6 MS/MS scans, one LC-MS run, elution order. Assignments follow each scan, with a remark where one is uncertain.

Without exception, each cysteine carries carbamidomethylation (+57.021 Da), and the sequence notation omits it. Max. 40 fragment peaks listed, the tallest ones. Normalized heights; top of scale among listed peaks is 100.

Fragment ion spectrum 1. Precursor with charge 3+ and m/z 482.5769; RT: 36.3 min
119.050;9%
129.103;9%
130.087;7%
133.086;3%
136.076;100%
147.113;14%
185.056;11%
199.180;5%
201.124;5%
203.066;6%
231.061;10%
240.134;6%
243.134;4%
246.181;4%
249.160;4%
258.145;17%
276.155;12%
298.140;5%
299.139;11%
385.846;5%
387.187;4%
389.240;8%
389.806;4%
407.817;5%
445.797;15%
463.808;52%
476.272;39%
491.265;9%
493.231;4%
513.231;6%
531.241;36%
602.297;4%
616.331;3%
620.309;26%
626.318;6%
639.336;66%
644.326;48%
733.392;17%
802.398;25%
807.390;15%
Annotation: 147.11 y1 +K, 276.16 y2 +E, 389.24 y3 +I, 476.27 y4 +S, 639.34 y5 +Y, 802.40 y6 +Y, 258.15 b2 +KE, 531.24 b5 +SGE, 644.33 b6 +L, 807.39 b7 +Y, 129.10 y1-H2O, 130.09 y1-NH3, 240.13 b2-H2O, 513.23 b5-H2O, 626.32 b6-H2O, 616.33 a6, 201.12 SI internal, 243.13 EL internal, 387.19 SGEL internal, 493.23 YSIE internal, 136.08 Imm-Y
Candidate peptides:
1. KESGELYYSIEK (confidence 0.99)
Chemical formula: C65H100N14O23
Cleavages seen: 8 of 11

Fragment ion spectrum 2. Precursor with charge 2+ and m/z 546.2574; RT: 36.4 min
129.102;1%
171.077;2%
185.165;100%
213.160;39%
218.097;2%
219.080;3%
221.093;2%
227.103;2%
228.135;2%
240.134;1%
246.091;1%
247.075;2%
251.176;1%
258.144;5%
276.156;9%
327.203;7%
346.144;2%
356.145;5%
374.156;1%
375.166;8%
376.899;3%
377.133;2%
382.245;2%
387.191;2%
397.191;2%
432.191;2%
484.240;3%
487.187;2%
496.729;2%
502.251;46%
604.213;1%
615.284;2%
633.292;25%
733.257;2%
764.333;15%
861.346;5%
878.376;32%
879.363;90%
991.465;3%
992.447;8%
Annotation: 276.16 y2 +EK, 502.25 y4 +PE, 633.29 y5 +M, 764.33 y6 +M, 879.36 y7 +N[+0.9840], 992.45 y8 +L, 496.73 y8^2, 213.16 b2 +VL, 129.10 y1-H2O, 258.14 y2-H2O, 387.19 y3-H2O, 484.24 y4-H2O, 615.28 y5-H2O, 374.16 y6-NH3^2, 861.35 y7-H2O, 185.17 a2, 219.08 N[+0.9840]M-CO internal, 227.10 PE internal, 247.08 N[+0.9840]M internal, 356.15 PEE internal, 487.19 MPEE internal
Candidate peptides:
1. VLN[+0.9840]MMPEEK (confidence 0.98)
Chemical formula: C46H78N10O16S2
Cleavages seen: 6 of 8

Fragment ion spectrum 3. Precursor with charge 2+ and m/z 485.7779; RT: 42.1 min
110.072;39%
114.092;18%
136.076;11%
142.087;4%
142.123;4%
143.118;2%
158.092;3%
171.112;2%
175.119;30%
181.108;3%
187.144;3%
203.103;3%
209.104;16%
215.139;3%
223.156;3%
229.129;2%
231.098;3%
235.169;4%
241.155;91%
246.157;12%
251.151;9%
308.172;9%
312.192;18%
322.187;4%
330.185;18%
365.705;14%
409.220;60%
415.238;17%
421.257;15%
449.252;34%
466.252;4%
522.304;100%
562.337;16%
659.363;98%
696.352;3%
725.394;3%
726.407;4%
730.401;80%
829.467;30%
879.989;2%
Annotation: 175.12 y1 +R, 246.16 y2 +A, 409.22 y3 +Y, 522.30 y4 +L, 659.36 y5 +H, 330.19 y5^2, 730.40 y6 +A, 365.71 y6^2, 829.47 y7 +V, 415.24 y7^2, 142.09 b1 +[+42.0106]-V, 241.16 b2 +V, 312.19 b3 +A, 449.25 b4 +H, 562.34 b5 +L, 725.39 b6 +Y, 158.09 y1-NH3, 229.13 y2-NH3, 114.09 a1, 421.26 a4, 143.12 VA-CO internal, 171.11 VA internal, 181.11 AH-CO internal, 209.10 AH internal, 223.16 HL-CO internal, 251.15 HL internal, 308.17 VAH internal, 322.19 AHL internal, 110.07 Imm-H, 136.08 Imm-Y
Candidate peptides:
1. [+42.0106]-VVAHLYAR (confidence 0.99)
Chemical formula: C45H71N13O11
Cleavages seen: 7 of 7

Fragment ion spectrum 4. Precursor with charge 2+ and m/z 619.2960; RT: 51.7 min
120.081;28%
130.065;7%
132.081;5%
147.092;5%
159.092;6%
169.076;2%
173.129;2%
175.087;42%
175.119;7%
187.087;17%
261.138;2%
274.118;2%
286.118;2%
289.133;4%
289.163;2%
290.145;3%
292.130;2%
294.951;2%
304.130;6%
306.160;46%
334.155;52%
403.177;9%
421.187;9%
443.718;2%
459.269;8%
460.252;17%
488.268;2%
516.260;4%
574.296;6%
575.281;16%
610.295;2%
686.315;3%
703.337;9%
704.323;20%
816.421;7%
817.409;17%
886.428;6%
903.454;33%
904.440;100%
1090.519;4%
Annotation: 175.12 y1 +R, 290.15 y2 +N[+0.9840], 460.25 y4 +GL, 575.28 y5 +D, 704.32 y6 +E, 817.41 y7 +L, 904.44 y8 +S, 1090.52 y9 +W, 334.16 b2 +FW, 421.19 b3 +S, 686.32 y6-H2O, 886.43 y8-H2O, 443.72 y8-H2O^2, 403.18 b3-H2O, 516.26 b4-H2O, 306.16 a2, 610.30 p-H2O^2, 274.12 WS internal, 120.08 Imm-F, 159.09 Imm-W
Candidate peptides:
1. FWSLEDGLN[+0.9840]R (confidence 0.99)
Chemical formula: C56H80N14O18
Cleavages seen: 8 of 9

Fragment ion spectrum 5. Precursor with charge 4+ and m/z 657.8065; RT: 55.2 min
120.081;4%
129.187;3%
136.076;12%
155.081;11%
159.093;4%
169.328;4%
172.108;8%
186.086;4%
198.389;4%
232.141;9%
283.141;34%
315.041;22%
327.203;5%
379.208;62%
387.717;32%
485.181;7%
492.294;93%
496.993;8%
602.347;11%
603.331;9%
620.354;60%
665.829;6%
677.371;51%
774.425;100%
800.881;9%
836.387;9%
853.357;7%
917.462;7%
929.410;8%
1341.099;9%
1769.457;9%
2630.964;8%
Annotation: 232.14 y2 +GR, 379.21 y3 +F, 492.29 y4 +L, 620.35 y5 +Q, 677.37 y6 +G, 774.43 y7 +P, 387.72 y7^2, 603.33 y5-NH3, 155.08 GP internal, 186.09 GQ internal, 283.14 PGQ internal, 120.08 Imm-F, 136.08 Imm-Y, 159.09 Imm-W
Candidate peptides:
1. LGPGWSHSCHAMLYAAN[+0.9840]PGQLFGR (confidence 0.60)
2. LGPGWSHSCHAMLYAANPGQLFGR with an M+1 precursor (confidence 0.30)
Either deamidation, or the instrument picked a heavier isotope.

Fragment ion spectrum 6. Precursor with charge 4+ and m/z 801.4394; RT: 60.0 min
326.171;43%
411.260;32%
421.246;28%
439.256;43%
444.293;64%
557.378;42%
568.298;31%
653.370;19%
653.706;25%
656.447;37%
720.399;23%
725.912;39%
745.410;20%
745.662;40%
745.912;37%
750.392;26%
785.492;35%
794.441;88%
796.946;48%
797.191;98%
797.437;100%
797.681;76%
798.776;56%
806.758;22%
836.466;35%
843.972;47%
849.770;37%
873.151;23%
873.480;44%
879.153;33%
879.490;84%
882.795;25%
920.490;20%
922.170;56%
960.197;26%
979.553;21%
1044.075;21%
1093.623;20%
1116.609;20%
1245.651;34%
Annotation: 444.29 y4, 557.38 y5 +L, 656.45 y6 +V, 785.49 y7 +E, 725.91 y13^2, 794.44 y14^2 +H, 843.97 y15^2 +V, 879.49 y16^2 +A, 979.55 y18^2 +IS, 653.37 y18^3, 1044.08 y19^2 +E, 798.78 y22^3 +HAV, 836.47 y23^3 +L, 879.15 y24^3 +Q, 922.17 y25^3 +E, 745.41 y27^4 +TL, 326.17 b3 +[-17.0265]-QLT, 439.26 b4 +L, 568.30 b5 +E, 1116.61 b10, 1245.65 b11 +E, 920.49 b17^2, 806.76 b22^3, 849.77 b23^3 +E, 882.80 b24^3 +V, 421.25 b4-H2O, 750.39 b14-NH3^2, 411.26 a4, 796.95 p-H2O^4, 797.19 p-NH3^4, 653.71 y18^3 13C, 745.66 y27^4 13C, 745.91 y27^4 13C2, 797.44 p-NH3^4 13C, 797.68 p-NH3^4 13C2
Candidate peptides:
1. [-17.0265]-QLTLEQLHAVEISAVHSRDHGLEVLGLVR (confidence 0.99)
Chemical formula: C141H232N42O43
Cleavages seen: 17 of 28

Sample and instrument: The sample was taken from Homo sapiens. Proteolysis was carried out with trypsin. Which fragmentation method? HCD.